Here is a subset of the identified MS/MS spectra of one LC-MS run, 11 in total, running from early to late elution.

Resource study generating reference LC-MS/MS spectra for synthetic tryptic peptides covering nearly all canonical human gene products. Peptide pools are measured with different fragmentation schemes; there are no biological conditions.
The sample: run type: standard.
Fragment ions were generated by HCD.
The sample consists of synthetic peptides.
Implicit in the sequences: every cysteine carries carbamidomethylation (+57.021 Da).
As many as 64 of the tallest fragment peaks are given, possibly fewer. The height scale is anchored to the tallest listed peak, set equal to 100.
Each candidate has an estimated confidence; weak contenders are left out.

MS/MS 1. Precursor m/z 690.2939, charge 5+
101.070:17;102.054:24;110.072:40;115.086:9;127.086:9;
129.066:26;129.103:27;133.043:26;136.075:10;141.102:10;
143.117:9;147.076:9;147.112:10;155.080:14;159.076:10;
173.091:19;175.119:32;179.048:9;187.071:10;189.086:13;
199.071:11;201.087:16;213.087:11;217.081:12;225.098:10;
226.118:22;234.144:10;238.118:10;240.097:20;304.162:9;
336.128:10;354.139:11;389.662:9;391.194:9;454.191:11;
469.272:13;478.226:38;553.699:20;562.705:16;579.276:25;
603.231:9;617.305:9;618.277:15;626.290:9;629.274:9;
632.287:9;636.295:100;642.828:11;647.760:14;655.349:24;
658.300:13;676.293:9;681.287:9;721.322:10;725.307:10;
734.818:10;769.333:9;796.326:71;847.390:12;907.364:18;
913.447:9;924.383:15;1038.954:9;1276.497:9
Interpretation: ESHTDCEHQVAKLNQDNSETAEQCGTSSER 0.90
Error: -0.1 ppm
Stretches of unproven order: E1-S2, T4-Q9, V10-A11, K12-E22
Labelled peaks:
- 175.119: y1
- 304.162: y2
- 391.194: y3
- 478.226: y4
- 579.276: y5
- 636.295: y6
- 796.326: y7
- 924.383: y8
- 217.081: b2
- 354.139: b3
- 562.705: b9 2+
- 647.760: b11 2+
- 389.662: y7-H2O 2+
- 907.364: y8-NH3
- 199.071: b2-H2O
- 336.128: b3-H2O
- 553.699: b9-H2O 2+
- 603.231: b10-H2O 2+
- 1276.497: b11-H2O
- 102.054: a1
- 189.086: a2
- 155.080: int. TA-H2O
- 159.076: int. GT
- 173.091: int. TA
- 201.087: int. AE
- 225.098: int. SH
- 101.070: imm. Q
- 110.072: imm. H
- 133.043: imm. C(cam)

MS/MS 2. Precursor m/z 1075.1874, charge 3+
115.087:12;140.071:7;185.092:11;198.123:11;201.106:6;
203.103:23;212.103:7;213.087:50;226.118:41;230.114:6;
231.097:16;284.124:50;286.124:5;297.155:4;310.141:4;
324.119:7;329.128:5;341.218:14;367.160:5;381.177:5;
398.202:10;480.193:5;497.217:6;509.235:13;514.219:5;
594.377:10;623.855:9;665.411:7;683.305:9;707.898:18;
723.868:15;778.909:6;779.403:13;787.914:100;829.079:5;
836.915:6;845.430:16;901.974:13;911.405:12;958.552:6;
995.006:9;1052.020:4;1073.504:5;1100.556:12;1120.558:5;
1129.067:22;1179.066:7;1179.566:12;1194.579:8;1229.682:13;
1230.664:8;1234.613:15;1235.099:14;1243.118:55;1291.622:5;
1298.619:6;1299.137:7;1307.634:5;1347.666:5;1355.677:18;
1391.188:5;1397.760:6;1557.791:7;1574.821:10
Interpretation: TEPDAPQPMGPNWLDCPAPSSGPRAPRPPK 0.99
Error: +2.0 ppm
Stretches of unproven order: T1-E2, P3-D4, P6-Q7, P17-A18, P19-R24, P26-R27, P28-K30
Labelled peaks:
- 341.218: y3
- 594.377: y5
- 665.411: y6
- 623.855: y12 2+
- 707.898: y14 2+
- 1574.821: y15
- 787.914: y15 2+
- 845.430: y16 2+
- 901.974: y17 2+
- 995.006: y18 2+
- 1052.020: y19 2+
- 1100.556: y20 2+
- 1129.067: y21 2+
- 1194.579: y22 2+
- 1243.118: y23 2+
- 1355.677: y25 2+
- 1391.188: y26 2+
- 231.097: b2
- 514.219: b5
- 958.552: y9-NH3
- 1229.682: y12-NH3
- 1397.760: y14-NH3
- 1557.791: y15-NH3
- 778.909: y15-H2O 2+
- 779.403: y15-NH3 2+
- 836.915: y16-NH3 2+
- 1120.558: y21-NH3 2+
- 1234.613: y23-NH3 2+
- 1298.619: y24-NH3 2+
- 213.087: b2-H2O
- 310.141: b3-H2O
- 203.103: a2
- 185.092: int. PS
- 198.123: int. PQ-CO
- 212.103: int. PN
- 226.118: int. PQ
- 284.124: int. PDA
- 286.124: int. PMG
- 297.155: int. APQ
- 329.128: int. CPA
- 381.177: int. PDAP
- 497.217: int. PMGPN
- 509.235: int. PDAPQ

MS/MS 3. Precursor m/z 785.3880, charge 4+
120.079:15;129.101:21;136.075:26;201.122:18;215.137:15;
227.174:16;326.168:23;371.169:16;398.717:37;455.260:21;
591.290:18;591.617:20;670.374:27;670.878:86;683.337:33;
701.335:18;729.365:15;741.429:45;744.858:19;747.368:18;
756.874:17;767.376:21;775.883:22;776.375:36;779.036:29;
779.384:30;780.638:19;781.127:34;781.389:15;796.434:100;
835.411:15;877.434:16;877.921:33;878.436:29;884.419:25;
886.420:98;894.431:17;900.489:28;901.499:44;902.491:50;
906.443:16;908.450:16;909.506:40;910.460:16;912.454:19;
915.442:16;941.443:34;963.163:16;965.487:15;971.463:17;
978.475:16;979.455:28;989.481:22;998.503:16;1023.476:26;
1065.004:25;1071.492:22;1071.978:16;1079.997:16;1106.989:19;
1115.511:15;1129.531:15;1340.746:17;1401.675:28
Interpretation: TRGAPEALIANSGEPWSPSYLGPTSNNHSK 0.90
Error: +2.0 ppm
Stretches of unproven order: T1-A7, N11-S12, G13-E14, P15-W16, P18-L21, P23-K30
Labelled peaks:
- 884.419: y8
- 941.443: y9
- 1401.675: y13
- 701.335: y13 2+
- 744.858: y14 2+
- 886.420: y16 2+
- 591.290: y16 3+
- 979.455: y18 2+
- 1079.997: y20 2+
- 1115.511: y21 2+
- 683.337: b7
- 796.434: b8
- 398.717: b8 2+
- 909.506: b9
- 455.260: b9 2+
- 129.101: y1-H2O
- 877.434: y16-H2O 2+
- 877.921: y16-NH3 2+
- 1071.492: y20-NH3 2+
- 1106.989: y21-NH3 2+
- 781.127: precursor-NH3 4+
- 227.174: int. LI
- 371.169: int. PWS
- 136.075: imm. Y

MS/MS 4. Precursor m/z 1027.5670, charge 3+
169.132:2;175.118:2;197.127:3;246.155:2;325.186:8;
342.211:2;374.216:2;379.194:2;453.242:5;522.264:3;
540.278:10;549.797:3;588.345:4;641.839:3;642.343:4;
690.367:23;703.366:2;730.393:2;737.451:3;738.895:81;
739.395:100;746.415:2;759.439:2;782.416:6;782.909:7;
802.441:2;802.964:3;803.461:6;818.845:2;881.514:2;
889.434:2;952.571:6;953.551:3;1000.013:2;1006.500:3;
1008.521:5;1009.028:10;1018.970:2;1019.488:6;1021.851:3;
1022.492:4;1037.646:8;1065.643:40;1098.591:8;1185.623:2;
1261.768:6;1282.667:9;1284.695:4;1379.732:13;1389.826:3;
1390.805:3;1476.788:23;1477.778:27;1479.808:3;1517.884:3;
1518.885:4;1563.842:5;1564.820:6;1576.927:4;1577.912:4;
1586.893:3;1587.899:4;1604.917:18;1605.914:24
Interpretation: APIRTVVGSAIPVQQSPPPSPAQVDTLQAR 0.99
Error: +0.4 ppm
Stretches of unproven order: A1-S9, P12-V13, P21-Q23, T26-L27
Labelled peaks:
- 175.118: y1
- 246.155: y2
- 374.216: y3
- 588.345: y5
- 703.366: y6
- 802.441: y7
- 1098.591: y10
- 549.797: y10 2+
- 1185.623: y11
- 1282.667: y12
- 641.839: y12 2+
- 1379.732: y13
- 690.367: y13 2+
- 1476.788: y14
- 738.895: y14 2+
- 1563.842: y15
- 782.416: y15 2+
- 1008.521: y19 2+
- 881.514: b9
- 952.571: b10
- 1065.643: b11
- 1261.768: b13
- 1389.826: b14
- 1517.884: b15
- 759.439: b15 2+
- 1604.917: b16
- 802.964: b16 2+
- 730.393: y14-NH3 2+
- 1000.013: y19-NH3 2+
- 1586.893: b16-H2O
- 1587.899: b16-NH3
- 1037.646: a11
- 1576.927: a16
- 169.132: int. PV-CO
- 197.127: int. PV
- 325.186: int. PVQ
- 540.278: int. PVQQS
- 642.343: y12 2+ isotope
- 739.395: y14 2+ isotope
- 803.461: b16 2+ isotope
- 1009.028: y19 2+ isotope
- 1518.885: b15 isotope
- 1605.914: b16 isotope

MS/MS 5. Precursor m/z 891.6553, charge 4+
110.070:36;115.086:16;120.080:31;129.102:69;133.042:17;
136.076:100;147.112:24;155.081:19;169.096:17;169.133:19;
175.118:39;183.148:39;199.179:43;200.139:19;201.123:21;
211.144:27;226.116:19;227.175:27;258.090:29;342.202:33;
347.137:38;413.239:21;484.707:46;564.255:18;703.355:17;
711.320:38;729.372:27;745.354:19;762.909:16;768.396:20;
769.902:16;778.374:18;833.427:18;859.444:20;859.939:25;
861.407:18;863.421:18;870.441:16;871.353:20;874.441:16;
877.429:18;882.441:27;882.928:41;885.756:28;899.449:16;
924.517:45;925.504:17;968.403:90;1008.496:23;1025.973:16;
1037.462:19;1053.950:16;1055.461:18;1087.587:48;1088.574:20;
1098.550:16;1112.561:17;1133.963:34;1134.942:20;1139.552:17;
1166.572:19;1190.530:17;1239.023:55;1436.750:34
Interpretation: LLDAKPSGAAYPICEWRYDACASPCFQTCR 0.90
Error: +0.9 ppm
Stretches of unproven order: K5-A10, P12-I13, E15-A20, C21-S23, Q27-C29
Labelled peaks:
- 175.118: y1
- 564.255: y4
- 711.320: y5
- 871.353: y6
- 968.403: y7
- 484.707: y7 2+
- 1053.950: y16 2+
- 1133.963: y17 2+
- 1239.023: y19 2+
- 227.175: b2
- 342.202: b3
- 413.239: b4
- 924.517: b10
- 1087.587: b11
- 729.372: b14 2+
- 1139.552: b20 2+
- 199.179: a2
- 183.148: int. PI-CO
- 200.139: int. AK
- 211.144: int. PI
- 258.090: int. PC
- 120.080: imm. F
- 133.042: imm. C(cam)
- 136.076: imm. Y

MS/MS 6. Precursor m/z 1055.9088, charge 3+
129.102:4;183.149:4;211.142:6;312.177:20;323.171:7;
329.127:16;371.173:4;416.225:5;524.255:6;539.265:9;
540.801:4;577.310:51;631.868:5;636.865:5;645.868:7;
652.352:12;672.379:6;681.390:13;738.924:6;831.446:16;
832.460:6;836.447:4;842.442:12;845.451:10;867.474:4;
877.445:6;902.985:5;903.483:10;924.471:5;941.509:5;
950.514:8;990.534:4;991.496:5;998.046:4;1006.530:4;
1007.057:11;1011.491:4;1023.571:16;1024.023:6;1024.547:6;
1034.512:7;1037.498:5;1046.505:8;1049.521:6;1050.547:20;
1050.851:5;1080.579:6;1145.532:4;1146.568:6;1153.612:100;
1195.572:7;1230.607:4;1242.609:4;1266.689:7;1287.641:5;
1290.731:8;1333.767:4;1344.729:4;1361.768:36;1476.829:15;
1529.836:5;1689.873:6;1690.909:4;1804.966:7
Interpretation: QQAARLAQGVGPLAPACPLLPPQPPLPDHR 0.90
Error: +0.5 ppm
Stretches of unproven order: Q1-Q8, G9-V10, P12-L13, P15-A16, P18-L19, P21-Q23, P24-L26, P27-D28, H29-R30
Labelled peaks:
- 312.177: y2
- 524.255: y4
- 831.446: y7
- 416.225: y7 2+
- 1153.612: y10
- 577.310: y10 2+
- 1266.689: y11
- 1476.829: y13
- 738.924: y13 2+
- 1804.966: y16
- 902.985: y16 2+
- 867.474: b8
- 1023.571: b10
- 1080.579: b11
- 540.801: b11 2+
- 1290.731: b13
- 645.868: b13 2+
- 1361.768: b14
- 681.390: b14 2+
- 1529.836: b16
- 1689.873: b17
- 845.451: b17 2+
- 950.514: b19 2+
- 1007.057: b20 2+
- 941.509: y8-H2O
- 1006.530: b10-NH3
- 636.865: b13-H2O 2+
- 1344.729: b14-NH3
- 672.379: b14-H2O 2+
- 836.447: b17-H2O 2+
- 998.046: b20-H2O 2+
- 1333.767: a14
- 183.149: int. PL-CO
- 211.142: int. PL
- 323.171: int. PPQ
- 329.127: int. PAC
- 371.173: int. CPL
- 539.265: int. PACPL
- 652.352: int. PACPLL
- 903.483: y16 2+ isotope

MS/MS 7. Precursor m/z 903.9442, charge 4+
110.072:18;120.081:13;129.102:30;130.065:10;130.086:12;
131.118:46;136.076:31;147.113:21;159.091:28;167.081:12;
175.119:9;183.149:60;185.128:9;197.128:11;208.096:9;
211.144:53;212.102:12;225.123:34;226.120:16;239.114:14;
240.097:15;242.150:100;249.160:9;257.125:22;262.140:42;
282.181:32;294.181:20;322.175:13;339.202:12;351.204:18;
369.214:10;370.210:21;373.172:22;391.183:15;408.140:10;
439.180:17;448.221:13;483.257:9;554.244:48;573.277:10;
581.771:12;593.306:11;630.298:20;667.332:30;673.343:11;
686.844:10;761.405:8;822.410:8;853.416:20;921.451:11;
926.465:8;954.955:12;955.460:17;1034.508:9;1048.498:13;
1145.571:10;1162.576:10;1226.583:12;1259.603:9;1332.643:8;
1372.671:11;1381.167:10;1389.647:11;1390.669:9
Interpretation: IQQPLASNPPEDLNRWHNIYSGTQWLYEDK 0.90
Error: +1.2 ppm
Stretches of unproven order: I1-Q2, P4-N8, P10-N14, R15-I19, S21-Q24
Labelled peaks:
- 147.113: y1
- 262.140: y2
- 391.183: y3
- 554.244: y4
- 667.332: y5
- 853.416: y6
- 1226.583: y10
- 1389.647: y11
- 1048.498: y16 2+
- 1332.643: y21 2+
- 1381.167: y22 2+
- 242.150: b2
- 370.210: b3
- 129.102: y1-H2O
- 130.086: y1-NH3
- 373.172: y3-H2O
- 225.123: b2-NH3
- 921.451: b16-H2O 2+
- 183.149: int. PL-CO
- 185.128: int. LA
- 211.144: int. PL
- 212.102: int. NP
- 226.120: int. QP
- 257.125: int. QQ
- 282.181: int. PLA
- 339.202: int. QPL
- 369.214: int. PLAS
- 408.140: int. YED
- 439.180: int. PPED
- 483.257: int. PLASN
- 110.072: imm. H
- 136.076: imm. Y
- 159.091: imm. W

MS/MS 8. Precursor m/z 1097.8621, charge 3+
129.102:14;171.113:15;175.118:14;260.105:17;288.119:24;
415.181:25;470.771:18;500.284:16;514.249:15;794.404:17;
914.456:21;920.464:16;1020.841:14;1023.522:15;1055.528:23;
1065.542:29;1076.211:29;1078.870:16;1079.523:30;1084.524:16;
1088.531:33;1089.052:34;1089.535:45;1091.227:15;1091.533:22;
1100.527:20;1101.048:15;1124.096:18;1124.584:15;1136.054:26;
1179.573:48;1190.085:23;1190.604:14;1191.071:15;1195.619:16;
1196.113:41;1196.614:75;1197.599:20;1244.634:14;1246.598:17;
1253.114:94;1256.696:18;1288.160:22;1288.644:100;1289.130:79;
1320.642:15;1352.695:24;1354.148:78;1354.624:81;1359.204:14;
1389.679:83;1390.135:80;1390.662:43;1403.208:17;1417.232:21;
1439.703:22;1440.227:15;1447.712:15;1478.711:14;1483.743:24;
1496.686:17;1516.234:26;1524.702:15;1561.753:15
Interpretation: VAEDVAMAFSAEQDLQLCVGGCPPSQRLSR 0.90
Error: +4.9 ppm
Stretches of unproven order: V1-A2, E12-D14, L15-C22, P23-S29
Labelled peaks:
- 175.118: y1
- 470.771: y8 2+
- 914.456: y16 2+
- 1100.527: y19 2+
- 1136.054: y20 2+
- 1179.573: y21 2+
- 1253.114: y22 2+
- 1288.644: y23 2+
- 1354.148: y24 2+
- 1389.679: y25 2+
- 1496.686: y27 2+
- 171.113: b2
- 415.181: b4
- 514.249: b5
- 1196.614: y11-H2O
- 1197.599: y11-NH3
- 1091.533: y19-H2O 2+
- 288.119: int. SAE

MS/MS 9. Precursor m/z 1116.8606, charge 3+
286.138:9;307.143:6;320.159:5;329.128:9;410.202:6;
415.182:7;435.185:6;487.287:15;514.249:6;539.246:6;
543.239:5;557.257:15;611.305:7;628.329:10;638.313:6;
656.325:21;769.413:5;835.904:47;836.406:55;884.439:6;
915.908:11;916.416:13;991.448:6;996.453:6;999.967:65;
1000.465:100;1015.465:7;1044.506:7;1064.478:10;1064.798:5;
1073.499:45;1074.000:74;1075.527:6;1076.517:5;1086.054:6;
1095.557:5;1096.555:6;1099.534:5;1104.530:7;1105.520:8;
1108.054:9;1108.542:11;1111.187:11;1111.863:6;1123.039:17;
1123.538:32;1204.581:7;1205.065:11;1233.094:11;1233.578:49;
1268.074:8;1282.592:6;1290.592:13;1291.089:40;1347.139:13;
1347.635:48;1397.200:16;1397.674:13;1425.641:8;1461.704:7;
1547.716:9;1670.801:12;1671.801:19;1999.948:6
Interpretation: AALGDEVLDGYVFPACPPCSYRYPYPAATK 0.90
Error: -0.9 ppm
Stretches of unproven order: A1-E6, P14-A15, P17-Y25, P26-K30
Labelled peaks:
- 487.287: y5
- 1670.801: y14
- 835.904: y14 2+
- 915.908: y15 2+
- 999.967: y17 2+
- 1073.499: y18 2+
- 1123.039: y19 2+
- 1204.581: y20 2+
- 1233.094: y21 2+
- 1290.592: y22 2+
- 1347.139: y23 2+
- 557.257: b6
- 656.325: b7
- 769.413: b8
- 884.439: b9
- 1104.530: b11
- 991.448: y17-NH3 2+
- 1064.478: y18-H2O 2+
- 410.202: b5-H2O
- 539.246: b6-H2O
- 638.313: b7-H2O
- 628.329: a7
- 1111.187: precursor-NH3 3+
- 286.138: int. LGD
- 320.159: int. GYV
- 329.128: int. PAC
- 415.182: int. LGDE
- 836.406: y14 2+ isotope
- 916.416: y15 2+ isotope
- 1000.465: y17 2+ isotope
- 1074.000: y18 2+ isotope
- 1123.538: y19 2+ isotope
- 1671.801: y14 isotope

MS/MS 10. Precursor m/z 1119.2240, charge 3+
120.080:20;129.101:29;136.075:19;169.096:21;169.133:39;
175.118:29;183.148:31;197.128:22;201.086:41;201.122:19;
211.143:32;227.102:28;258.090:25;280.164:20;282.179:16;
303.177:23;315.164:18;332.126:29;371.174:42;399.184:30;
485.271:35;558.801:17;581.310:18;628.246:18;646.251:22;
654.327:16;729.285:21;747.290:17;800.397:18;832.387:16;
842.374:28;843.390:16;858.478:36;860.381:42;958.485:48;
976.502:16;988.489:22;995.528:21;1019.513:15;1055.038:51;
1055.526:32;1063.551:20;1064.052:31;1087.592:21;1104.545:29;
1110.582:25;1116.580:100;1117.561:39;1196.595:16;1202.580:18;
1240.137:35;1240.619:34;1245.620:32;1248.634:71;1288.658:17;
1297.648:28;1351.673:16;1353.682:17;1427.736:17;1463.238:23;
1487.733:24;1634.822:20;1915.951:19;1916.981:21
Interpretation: PVSDCSTLPCLPLPALFNQEPASGQMRLEK 0.90
Error: +2.7 ppm
Stretches of unproven order: P1-V2, S3-D4, C5-S6, P9-L11, P12-L13, P14-L16, N18-Q19, A22-K30
Labelled peaks:
- 1019.513: y9
- 1116.580: y10
- 558.801: y10 2+
- 1245.620: y11
- 1487.733: y13
- 1634.822: y14
- 1915.951: y17
- 958.485: y17 2+
- 1063.551: y19 2+
- 1248.634: y22 2+
- 197.128: b2
- 399.184: b4
- 646.251: b6
- 747.290: b7
- 860.381: b8
- 129.101: y1-H2O
- 1055.038: y19-NH3 2+
- 1240.137: y22-NH3 2+
- 628.246: b6-H2O
- 729.285: b7-H2O
- 842.374: b8-H2O
- 169.133: a2
- 832.387: a8
- 169.096: int. PA
- 183.148: int. LP-CO
- 211.143: int. LP
- 227.102: int. EP
- 258.090: int. PC
- 282.179: int. LPA
- 371.174: int. LPC
- 581.310: int. PCLPL
- 120.080: imm. F
- 1064.052: y19 2+ isotope

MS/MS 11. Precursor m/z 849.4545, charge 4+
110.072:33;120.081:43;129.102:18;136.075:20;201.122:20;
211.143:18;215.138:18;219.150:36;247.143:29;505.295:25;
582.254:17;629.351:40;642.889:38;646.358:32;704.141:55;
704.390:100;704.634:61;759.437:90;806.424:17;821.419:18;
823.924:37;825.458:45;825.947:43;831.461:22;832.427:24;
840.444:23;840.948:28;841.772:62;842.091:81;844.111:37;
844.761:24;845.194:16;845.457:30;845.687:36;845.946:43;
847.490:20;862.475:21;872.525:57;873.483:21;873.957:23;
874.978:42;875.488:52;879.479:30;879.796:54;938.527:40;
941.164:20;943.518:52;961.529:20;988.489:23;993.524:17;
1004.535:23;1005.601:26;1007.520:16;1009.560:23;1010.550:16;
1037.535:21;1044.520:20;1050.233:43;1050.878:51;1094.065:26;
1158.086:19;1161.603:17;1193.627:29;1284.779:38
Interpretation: FVYGDPRSLVEFVHVDNLVQAHILASEALR 0.90
Error: +1.6 ppm
Stretches of unproven order: F1-V2, Y3-D5, P6-V13, D16-L18, A25-R30
Labelled peaks:
- 646.358: y6
- 759.437: y7
- 872.525: y8
- 1009.560: y9
- 505.295: y9 2+
- 825.458: y15 2+
- 874.978: y16 2+
- 943.518: y17 2+
- 629.351: y17 3+
- 938.527: y25 3+
- 1050.233: y28 3+
- 247.143: b2
- 582.254: b5
- 823.924: b14 2+
- 1044.520: b18 2+
- 1094.065: b19 2+
- 1158.086: b20 2+
- 1193.627: b21 2+
- 841.772: b22 3+
- 219.150: a2
- 845.194: precursor-NH3 4+
- 201.122: int. SL
- 110.072: imm. H
- 120.081: imm. F
- 136.075: imm. Y